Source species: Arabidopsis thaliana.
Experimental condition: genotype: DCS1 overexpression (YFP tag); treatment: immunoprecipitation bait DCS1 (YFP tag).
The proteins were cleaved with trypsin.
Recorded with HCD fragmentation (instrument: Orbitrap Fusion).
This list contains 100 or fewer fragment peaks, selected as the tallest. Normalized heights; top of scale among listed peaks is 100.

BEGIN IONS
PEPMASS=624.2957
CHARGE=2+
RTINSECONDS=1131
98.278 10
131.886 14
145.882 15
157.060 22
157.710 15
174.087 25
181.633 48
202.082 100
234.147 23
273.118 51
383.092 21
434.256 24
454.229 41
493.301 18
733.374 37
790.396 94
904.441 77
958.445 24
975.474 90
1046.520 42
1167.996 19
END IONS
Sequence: NSAANGPSDSLSK
Match probability: 0.99
Modifications: none; Calculated mass: 1246.5790 Da; Share of listed intensity explained: 73%; Observed mass: 1246.577 Da
Fragment matches: b2 (202.082), y8 (790.396), y10 (975.474), y9 (904.441), b3 (273.118), y11 (1046.520), y7 (733.374), a2 (174.087), y10-NH3 (958.445), y4 (434.256), y2 (234.147)